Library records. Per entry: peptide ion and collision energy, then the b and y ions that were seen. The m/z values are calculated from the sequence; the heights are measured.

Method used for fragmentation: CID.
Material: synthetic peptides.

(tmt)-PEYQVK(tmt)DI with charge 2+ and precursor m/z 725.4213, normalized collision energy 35
456.2656	110	b2
602.3605	100	b6++
604.3867	60	y3
619.3289	40	b3
659.8740	999	b7++
703.4551	90	y4
747.3875	60	b4
831.5137	30	y5
846.4559	50	b5
994.5771	110	y6
1123.6196	20	y7

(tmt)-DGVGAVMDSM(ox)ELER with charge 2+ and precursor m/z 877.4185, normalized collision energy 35
345.1971	214	b1
417.2456	71	y3
501.2870	143	b3
629.3456	214	b5
728.4140	214	b6
780.3557	500	y6
859.4545	214	b7
974.4814	999	b8
1026.4231	71	y8
1061.5134	71	b9
1253.5500	143	y11
1409.6399	143	y13

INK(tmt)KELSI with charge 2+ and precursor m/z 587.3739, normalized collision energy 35
219.1339	60	y2
357.2472	30	b4++
421.7685	210	b5++
461.2606	10	y4
473.8104	30	y6++
478.3105	320	b6++
521.8265	539	b7++
530.8318	999	y7++
842.5297	70	b5
955.6138	110	b6
1042.6458	30	b7
1060.6564	10	y7